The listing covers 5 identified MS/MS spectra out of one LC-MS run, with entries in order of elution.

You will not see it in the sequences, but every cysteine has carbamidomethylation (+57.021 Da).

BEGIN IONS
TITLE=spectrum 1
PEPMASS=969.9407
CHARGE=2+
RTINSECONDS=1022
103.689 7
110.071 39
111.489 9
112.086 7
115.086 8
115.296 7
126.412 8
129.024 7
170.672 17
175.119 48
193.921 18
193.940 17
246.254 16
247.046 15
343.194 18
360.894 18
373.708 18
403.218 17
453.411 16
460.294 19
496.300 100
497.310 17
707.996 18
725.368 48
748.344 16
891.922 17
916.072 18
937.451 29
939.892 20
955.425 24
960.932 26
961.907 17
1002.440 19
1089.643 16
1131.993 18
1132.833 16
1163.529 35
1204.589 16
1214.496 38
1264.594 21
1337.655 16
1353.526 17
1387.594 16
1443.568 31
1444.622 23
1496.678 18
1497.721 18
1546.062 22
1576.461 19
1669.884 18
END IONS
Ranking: {"SSSPCRTPEPDNDAHLR": "highly likely, 90%"}
PTMs: only the fixed ones
Intensity explained: 42%
Backbone bonds with an ion: 6 of 16
Measured neutral mass: 1937.867 Da
Annotation:
y4	496.300
y6	725.368
y1	175.119
imm H	110.071
b11	1214.496
y10	1163.529
b13	1443.568
y8	937.451
p-H2O++	960.932
y11	1264.594
b9	1002.440
imm R-NH3	112.086

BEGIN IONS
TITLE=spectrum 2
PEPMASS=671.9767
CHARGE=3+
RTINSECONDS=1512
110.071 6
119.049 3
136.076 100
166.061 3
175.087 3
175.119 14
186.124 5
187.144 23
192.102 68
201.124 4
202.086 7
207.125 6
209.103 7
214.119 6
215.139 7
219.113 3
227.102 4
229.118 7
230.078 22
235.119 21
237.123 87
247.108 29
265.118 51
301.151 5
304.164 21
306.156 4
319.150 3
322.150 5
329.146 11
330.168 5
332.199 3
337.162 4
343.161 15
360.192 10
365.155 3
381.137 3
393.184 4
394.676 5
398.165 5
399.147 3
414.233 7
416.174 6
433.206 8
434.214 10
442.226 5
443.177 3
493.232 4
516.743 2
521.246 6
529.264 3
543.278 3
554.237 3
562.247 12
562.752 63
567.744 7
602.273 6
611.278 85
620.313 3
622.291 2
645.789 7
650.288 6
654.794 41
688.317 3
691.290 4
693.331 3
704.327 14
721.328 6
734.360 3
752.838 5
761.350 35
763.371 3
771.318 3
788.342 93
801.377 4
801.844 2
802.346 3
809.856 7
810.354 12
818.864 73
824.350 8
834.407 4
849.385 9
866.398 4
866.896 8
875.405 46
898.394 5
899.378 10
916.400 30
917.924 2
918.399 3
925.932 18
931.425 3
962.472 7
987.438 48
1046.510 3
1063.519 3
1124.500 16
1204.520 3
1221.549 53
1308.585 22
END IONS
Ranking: {"YTIDNVSPHAQPEEEER": "almost certain, 99%"}
PTMs: none
Intensity explained: 85%
Backbone bonds with an ion: 16 of 16
Measured neutral mass: 2012.908 Da
Annotation:
imm Y	136.076
y6	788.342
a2	237.123
y10++	611.278
y14++	818.864
y9++	562.752
y10	1221.549
b2	265.118
y8	987.438
y15++	875.405
y11++	654.794
y13++	761.350
y7	916.400
b2-H2O	247.108
internal TI-CO	187.144
y11	1308.585
internal DN	230.078
internal PH	235.119
y2	304.164
y16++	925.932
y9	1124.500
internal IDN	343.161
y1	175.119
y12++	704.327
y4	562.247
y14-NH3++	810.354
internal DNV	329.146
internal PHAQ	434.214
b3-H2O	360.192
y7-NH3	899.378
y3	433.206
y15-NH3++	866.896
internal ID	229.118
internal HA	209.103
y14-H2O++	809.856
internal TI	215.139
y11-H2O++	645.789
y10-H2O++	602.273
internal NV	214.119
y3-NH3	416.174
internal PH-CO	207.125
imm H	110.071
y7-H2O	898.394
y13-NH3++	752.838
internal NVS	301.151
y6++	394.676
internal IDNV	442.226
internal SPH	322.150
internal TID	330.168
internal NV-CO	186.124
internal HAQ	337.162
internal PHA	306.156
b4	493.232
y5	691.290
y15-H2O++	866.398
internal ID-CO	201.124
internal PE	227.102
y10-NH3	1204.520
y6-NH3	771.318
y9-NH3++	554.237

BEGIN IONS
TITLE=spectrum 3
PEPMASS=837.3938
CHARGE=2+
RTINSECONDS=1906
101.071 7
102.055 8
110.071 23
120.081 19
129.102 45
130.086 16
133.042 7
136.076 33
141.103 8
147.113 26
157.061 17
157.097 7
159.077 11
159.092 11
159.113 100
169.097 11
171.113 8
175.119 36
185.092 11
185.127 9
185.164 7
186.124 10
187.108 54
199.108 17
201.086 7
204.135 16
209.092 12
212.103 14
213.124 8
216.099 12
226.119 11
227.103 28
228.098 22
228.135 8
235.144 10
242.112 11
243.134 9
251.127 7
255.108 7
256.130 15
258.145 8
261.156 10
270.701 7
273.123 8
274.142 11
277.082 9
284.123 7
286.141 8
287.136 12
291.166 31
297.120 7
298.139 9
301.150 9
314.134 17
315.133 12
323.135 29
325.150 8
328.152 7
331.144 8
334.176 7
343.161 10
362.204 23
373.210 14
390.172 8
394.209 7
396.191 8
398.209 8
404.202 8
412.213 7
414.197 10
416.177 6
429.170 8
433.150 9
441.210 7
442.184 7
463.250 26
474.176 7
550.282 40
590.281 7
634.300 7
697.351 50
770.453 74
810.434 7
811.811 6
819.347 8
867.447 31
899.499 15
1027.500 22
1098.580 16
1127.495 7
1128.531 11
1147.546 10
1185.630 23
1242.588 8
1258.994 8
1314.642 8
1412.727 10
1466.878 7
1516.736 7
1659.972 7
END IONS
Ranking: {"SVSSANTCGIFSTASGK": "almost certain, 99%"}
PTMs: only the fixed ones
Intensity explained: 43%
Backbone bonds with an ion: 14 of 16
Measured neutral mass: 1672.773 Da
Annotation:
a2	159.113
b2	187.108
y7	697.351
y1-H2O	129.102
y6	550.282
y9	867.447
y3	291.166
y1	147.113
y5	463.250
y4	362.204
y10	1027.500
imm F	120.081
y1-NH3	130.086
y2	204.135
b3-H2O	256.130
internal ASG	216.099
internal ANT	287.136
b3	274.142
b2-H2O	169.097
y11	1128.531
y2-H2O	186.124
b4-H2O	343.161
b5-H2O	414.197
internal NTCG	433.150
internal CGI	331.144
y12	1242.588
y8	810.434
imm C(cam)	133.042

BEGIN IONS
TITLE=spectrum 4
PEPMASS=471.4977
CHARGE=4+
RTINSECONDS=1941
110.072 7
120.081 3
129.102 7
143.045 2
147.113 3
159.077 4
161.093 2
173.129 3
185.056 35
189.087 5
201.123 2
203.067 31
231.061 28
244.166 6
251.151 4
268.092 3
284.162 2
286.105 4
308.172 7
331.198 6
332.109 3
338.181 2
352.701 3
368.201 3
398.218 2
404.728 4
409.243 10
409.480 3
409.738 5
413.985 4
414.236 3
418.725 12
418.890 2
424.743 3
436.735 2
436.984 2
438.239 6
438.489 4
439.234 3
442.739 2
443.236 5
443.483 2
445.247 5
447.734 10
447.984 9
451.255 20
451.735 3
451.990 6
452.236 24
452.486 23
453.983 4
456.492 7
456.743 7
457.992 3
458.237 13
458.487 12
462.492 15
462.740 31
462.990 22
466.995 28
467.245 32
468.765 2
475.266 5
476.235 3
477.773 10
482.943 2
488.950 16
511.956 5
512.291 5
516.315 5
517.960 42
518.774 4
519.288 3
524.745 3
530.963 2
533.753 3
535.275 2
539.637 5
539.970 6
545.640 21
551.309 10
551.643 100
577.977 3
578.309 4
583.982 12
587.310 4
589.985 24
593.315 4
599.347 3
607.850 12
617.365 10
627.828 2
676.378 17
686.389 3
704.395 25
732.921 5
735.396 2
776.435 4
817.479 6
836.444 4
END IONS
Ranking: {"DDTSLHLFHISTGKSPK": "almost certain, 99%"}
PTMs: none
Intensity explained: 57%
Backbone bonds with an ion: 15 of 16
Measured neutral mass: 1881.962 Da
Annotation:
y15+++	551.643
y14+++	517.960
p-NH3++++	467.245
a2	203.067
b2	231.061
p-H2O++++	466.995
y7	704.395
y16+++	589.985
y12+++	451.255
y12++	676.378
y13+++	488.950
y11++	607.850
y8++	409.243
y10++	551.309
y6	617.365
y9++	477.773
imm H	110.072
y1-H2O	129.102
y2	244.166
y8	817.479
y3	331.198
y13++	732.921
y5	516.315
internal TS	189.087
internal LH	251.151
y14++	776.435
internal TG	159.077
y15++++	413.985
y15++++ isotope	414.236
y7++	352.701
internal TSLH	439.234
internal SL-CO	173.129
b9++	533.753
y1	147.113
imm F	120.081
y7-H2O	686.389
b9-H2O++	524.745
y6-H2O	599.347
b3	332.109
y16++++	442.739
internal HLF	398.218
internal HLFH	535.275
internal TS-CO	161.093
internal SL	201.123
y9-H2O++	468.765
internal SLH	338.181

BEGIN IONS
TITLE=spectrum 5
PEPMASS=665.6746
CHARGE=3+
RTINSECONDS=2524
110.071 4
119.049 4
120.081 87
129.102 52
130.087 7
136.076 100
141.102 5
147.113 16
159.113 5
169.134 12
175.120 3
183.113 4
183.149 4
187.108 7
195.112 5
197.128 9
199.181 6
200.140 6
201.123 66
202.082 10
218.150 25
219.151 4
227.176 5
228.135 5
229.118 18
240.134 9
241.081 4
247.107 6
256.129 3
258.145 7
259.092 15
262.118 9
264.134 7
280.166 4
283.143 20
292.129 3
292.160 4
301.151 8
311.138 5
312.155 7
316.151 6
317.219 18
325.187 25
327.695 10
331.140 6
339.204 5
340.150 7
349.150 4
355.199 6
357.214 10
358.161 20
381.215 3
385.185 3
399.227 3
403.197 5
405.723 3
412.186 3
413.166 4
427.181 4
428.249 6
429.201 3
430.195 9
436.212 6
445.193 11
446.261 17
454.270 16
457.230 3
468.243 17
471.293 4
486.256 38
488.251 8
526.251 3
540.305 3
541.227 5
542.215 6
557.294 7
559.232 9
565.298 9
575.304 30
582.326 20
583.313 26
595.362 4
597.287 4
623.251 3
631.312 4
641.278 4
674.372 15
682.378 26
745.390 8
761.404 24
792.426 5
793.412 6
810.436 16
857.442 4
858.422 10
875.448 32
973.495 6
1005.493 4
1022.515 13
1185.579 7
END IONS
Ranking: {"DIKEPVQYFNSVEEVAK": "almost certain, 99%"}
PTMs: none
Intensity explained: 83%
Backbone bonds with an ion: 15 of 16
Measured neutral mass: 1994.002 Da
Annotation:
imm Y	136.076
imm F	120.081
a2	201.123
y1-H2O	129.102
b4	486.256
y8	875.448
y5	575.304
b6	682.378
b5	583.313
internal PVQ	325.187
y2	218.150
y7	761.404
internal VEE	358.161
internal YF-CO	283.143
y3	317.219
b2	229.118
y4	446.261
b4-H2O	468.243
b7	810.436
y1	147.113
internal EE	259.092
y6	674.372
y9	1022.515
internal PV-CO	169.134
internal SVEE	445.193
y8-NH3	858.422
b3	357.214
internal NS	202.082
internal NSVE	430.195
b5-H2O	565.298
internal FN	262.118
internal KE-H2O	240.134
internal PV	197.128
internal PVQY	488.251
internal NSV	301.151
internal KE	258.145
internal QY-CO	264.134
y1-NH3	130.087
y5-H2O	557.294
internal VEE-H2O	340.150
internal SV	187.108
y10	1185.579
b7-NH3	793.412
internal SVE	316.151
y2-H2O	200.140
b8	973.495
internal FNS-H2O	331.140
internal KEP	355.199
y4-H2O	428.249
internal YF	311.138
y3++	159.113
b7-H2O	792.426
internal VQ	228.135
b3-H2O	339.204
y8-H2O	857.442
y9-NH3	1005.493
b5++	292.160
y2 isotope	219.151
internal EE-H2O	241.081
internal FNS	349.150
b7++	405.723
internal QY	292.129
internal VEEV	457.230
internal EEVA	429.201

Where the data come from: Fragmentation method: HCD. The peptides are synthetic standards.